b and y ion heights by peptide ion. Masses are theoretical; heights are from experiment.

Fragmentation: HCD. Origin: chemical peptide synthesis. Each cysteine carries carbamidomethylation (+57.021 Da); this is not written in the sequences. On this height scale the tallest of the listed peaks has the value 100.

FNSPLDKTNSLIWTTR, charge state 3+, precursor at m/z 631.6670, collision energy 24
175.12 (2.2) [y1]
262.12 (52.1) [b2]
276.17 (3.7) [y2]
282.15 (7.0) [y4^2]
338.69 (10.3) [y5^2]
349.15 (23.2) [b3]
377.21 (17.2) [y3]
395.23 (1.8) [y6^2]
438.75 (1.1) [y7^2]
452.23 (0.6) [b8^2]
509.25 (2.9) [b9^2]
552.77 (10.1) [b10^2]
559.29 (2.4) [b5]
563.29 (84.9) [y4]
609.31 (11.5) [b11^2]
610.34 (5.3) [y10^2]
665.85 (5.9) [b12^2]
667.86 (6.1) [y11^2]
674.31 (2.1) [b6]
676.38 (53.4) [y5]
724.40 (7.4) [y12^2]
758.89 (2.1) [b13^2]
772.93 (96.4) [y13^2]
789.46 (7.8) [y6]
802.41 (1.2) [b7]
809.42 (1.3) [b14^2]
816.44 (100.0) [y14^2]
873.46 (16.3) [y15^2]
876.49 (6.4) [y7]
903.46 (2.8) [b8]
990.54 (2.5) [y8]
1091.58 (2.5) [y9]
1104.53 (4.6) [b10]
1217.62 (6.4) [b11]
1219.68 (0.5) [y10]
1330.70 (2.1) [b12]
1334.71 (0.7) [y11]

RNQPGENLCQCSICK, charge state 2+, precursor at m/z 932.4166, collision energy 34
147.11 (17.4) [y1]
271.15 (13.0) [b2]
307.14 (100.0) [y2]
399.21 (59.7) [b3]
420.23 (13.3) [y3]
455.23 (14.0) [b8^2]
507.26 (8.7) [y4]
553.28 (7.8) [b5]
667.29 (13.5) [y5]
679.29 (11.6) [b11^2]
682.33 (23.4) [b6]
796.37 (24.0) [b7]
909.45 (34.1) [b8]
1069.48 (28.5) [b9]
1197.54 (20.9) [b10]
1444.61 (16.9) [b12]
1557.69 (14.9) [b13]

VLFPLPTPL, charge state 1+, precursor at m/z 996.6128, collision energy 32
213.16 (13.0) [b2]
229.15 (100.0) [y2]
330.20 (4.6) [y3]
360.23 (6.5) [b3]
427.26 (21.5) [y4]
457.28 (9.1) [b4]
540.34 (3.1) [y5]
637.39 (9.5) [y6]
784.46 (4.3) [y7]

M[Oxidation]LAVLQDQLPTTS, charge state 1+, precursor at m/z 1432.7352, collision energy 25
207.10 (0.4) [y2]
261.13 (5.0) [b2]
332.16 (6.9) [b3]
405.20 (16.3) [y4]
431.23 (17.5) [b4]
518.28 (5.4) [y5]
544.32 (16.7) [b5]
646.34 (2.4) [y6]
672.37 (16.5) [b6]
761.37 (2.0) [y7]
787.40 (24.0) [b7]
889.43 (7.5) [y8]
915.46 (41.9) [b8]
1002.51 (5.4) [y9]
1028.54 (100.0) [b9]
1101.58 (1.3) [y10]
1125.60 (1.8) [b10]
1172.62 (1.1) [y11]
1226.64 (2.4) [b11]
1327.69 (4.4) [b12]

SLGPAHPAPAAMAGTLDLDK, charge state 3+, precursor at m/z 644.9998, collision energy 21
147.11 (3.2) [y1]
201.12 (11.9) [b2]
258.14 (3.4) [b3]
262.14 (3.7) [y2]
416.72 (7.6) [y8^2]
450.24 (8.1) [b10^2]
482.24 (18.2) [y9^2]
485.76 (53.2) [b11^2]
490.25 (7.4) [y4]
517.76 (3.8) [y10^2]
551.28 (47.5) [b12^2]
586.80 (45.3) [b13^2]
601.81 (9.7) [y12^2]
603.33 (9.7) [y5]
615.31 (10.6) [b14^2]
665.83 (4.9) [b15^2]
704.38 (16.1) [y6]
731.38 (7.5) [b8]
761.40 (100.0) [y7]
779.89 (4.0) [b17^2]
832.44 (61.6) [y8]
838.43 (11.6) [y17^2]
866.94 (81.8) [y18^2]
899.47 (10.5) [b10]
963.48 (17.4) [y9]
970.51 (56.2) [b11]
1034.52 (2.8) [y10]
1101.55 (12.0) [b12]
1105.56 (3.2) [y11]

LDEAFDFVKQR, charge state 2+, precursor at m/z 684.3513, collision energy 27
175.12 (13.0) [y1]
229.12 (49.4) [b2]
303.18 (20.6) [y2]
339.21 (1.5) [y5^2]
358.16 (38.2) [b3]
396.72 (2.8) [y6^2]
429.20 (30.4) [b4]
431.27 (31.4) [y3]
470.26 (20.8) [y7^2]
505.77 (37.9) [y8^2]
530.34 (23.0) [y4]
570.30 (100.0) [y9^2]
576.27 (6.4) [b5]
627.81 (58.1) [y10^2]
677.41 (50.7) [y5]
691.29 (11.9) [b6]
792.44 (69.1) [y6]
838.36 (4.8) [b7]
937.43 (3.8) [b8]
939.50 (71.6) [y7]
1010.54 (32.4) [y8]
1139.58 (18.2) [y9]
1193.58 (3.1) [b10]
1254.61 (9.1) [y10]

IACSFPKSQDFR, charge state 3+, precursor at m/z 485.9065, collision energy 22
175.12 (0.4) [y1]
185.13 (18.0) [b2]
322.19 (19.6) [y2]
326.66 (0.5) [y5^2]
345.16 (5.5) [b3]
390.70 (0.6) [y6^2]
432.19 (0.6) [b4]
437.21 (0.6) [y3]
439.23 (9.6) [y7^2]
512.76 (5.7) [y8^2]
556.28 (24.7) [y9^2]
565.27 (0.6) [y4]
567.77 (3.0) [b10^2]
579.26 (0.5) [b5]
636.30 (100.0) [y10^2]
652.30 (2.2) [y5]
671.81 (85.9) [y11^2]
780.40 (0.4) [y6]
877.45 (3.9) [y7]
1111.55 (0.4) [y9]